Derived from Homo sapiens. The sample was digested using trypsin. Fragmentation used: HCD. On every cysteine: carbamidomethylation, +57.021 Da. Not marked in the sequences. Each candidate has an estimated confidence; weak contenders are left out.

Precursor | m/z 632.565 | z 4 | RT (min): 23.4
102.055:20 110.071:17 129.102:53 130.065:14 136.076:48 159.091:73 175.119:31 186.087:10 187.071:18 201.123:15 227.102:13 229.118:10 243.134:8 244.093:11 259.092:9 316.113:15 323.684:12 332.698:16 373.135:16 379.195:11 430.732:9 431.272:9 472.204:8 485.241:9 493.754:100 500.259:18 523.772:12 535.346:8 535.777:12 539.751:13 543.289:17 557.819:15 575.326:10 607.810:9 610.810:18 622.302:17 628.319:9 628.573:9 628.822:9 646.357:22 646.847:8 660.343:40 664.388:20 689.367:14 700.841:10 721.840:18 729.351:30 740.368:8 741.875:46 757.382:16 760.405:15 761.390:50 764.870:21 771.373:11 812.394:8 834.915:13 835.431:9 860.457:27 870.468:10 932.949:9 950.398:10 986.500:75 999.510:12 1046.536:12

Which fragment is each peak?
175.119  y1
431.272  y4
575.326  y6
689.367  y7
760.405  y8
986.500  y10
493.754  y10²⁺
543.289  y11²⁺
607.810  y12²⁺
700.841  y14²⁺
729.351  y15²⁺
764.870  y16²⁺
129.102  b2²⁺
757.382  b7
379.195  b7²⁺
870.468  b8
999.510  b9
500.259  b9²⁺
535.777  b10²⁺
721.840  b14²⁺
771.373  b15²⁺
485.241  y10-NH3²⁺
186.087  internal GQ
187.071  internal AD
201.123  internal DL-CO
227.102  internal PE
229.118  internal DL
243.134  internal LE
244.093  internal GGE
259.092  internal EE
316.113  internal EAD
373.135  internal GGEE
102.055  E immonium

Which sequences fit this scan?
KKGQEADLEAGGEEVPEANGSAGKR
Confidence in the match: 99%
Other candidates: none